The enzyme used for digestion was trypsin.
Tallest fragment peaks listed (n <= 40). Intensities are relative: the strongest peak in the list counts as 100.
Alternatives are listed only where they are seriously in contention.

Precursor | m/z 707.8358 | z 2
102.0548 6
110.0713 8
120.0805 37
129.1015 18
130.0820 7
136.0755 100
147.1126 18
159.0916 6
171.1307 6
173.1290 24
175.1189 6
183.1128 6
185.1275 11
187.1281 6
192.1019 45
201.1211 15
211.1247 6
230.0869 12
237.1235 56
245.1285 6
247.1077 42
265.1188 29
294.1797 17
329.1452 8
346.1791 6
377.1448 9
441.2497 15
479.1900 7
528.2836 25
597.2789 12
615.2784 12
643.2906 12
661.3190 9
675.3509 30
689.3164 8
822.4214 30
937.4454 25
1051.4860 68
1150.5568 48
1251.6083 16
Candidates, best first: {"YTVNDFFSFFK": "secure, 99%"}
Modifications: none; Formula: C71H91N13O18; Monoisotopic mass: 1413.6605 Da; Mass error: -2.4 ppm; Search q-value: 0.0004; Precursor neutral mass: 1413.657 Da; Residues whose order the peaks leave open: none
Peaks accounted for:
102.0548 6 ?
110.0713 8 ?
120.0805 37 F immonium
129.1015 18 y1-H2O+
130.0820 7 ?
136.0755 100 Y immonium
147.1126 18 y1+
159.0916 6 ?
171.1307 6 ?
173.1290 24 ?
175.1189 6 ?
183.1128 6 ?
185.1275 11 ?
187.1281 6 ?
192.1019 45 ?
201.1211 15 ?
211.1247 6 ?
230.0869 12 ?
237.1235 56 a2+
245.1285 6 ?
247.1077 42 b2-H2O+
265.1188 29 b2+
294.1797 17 y2+
329.1452 8 internal VND
346.1791 6 b3-H2O+
377.1448 9 internal NDF
441.2497 15 y3+
479.1900 7 ?
528.2836 25 y4+
597.2789 12 ?
615.2784 12 ?
643.2906 12 ?
661.3190 9 ?
675.3509 30 y5+
689.3164 8 ?
822.4214 30 y6+
937.4454 25 y7+
1051.4860 68 y8+
1150.5568 48 y9+
1251.6083 16 y10+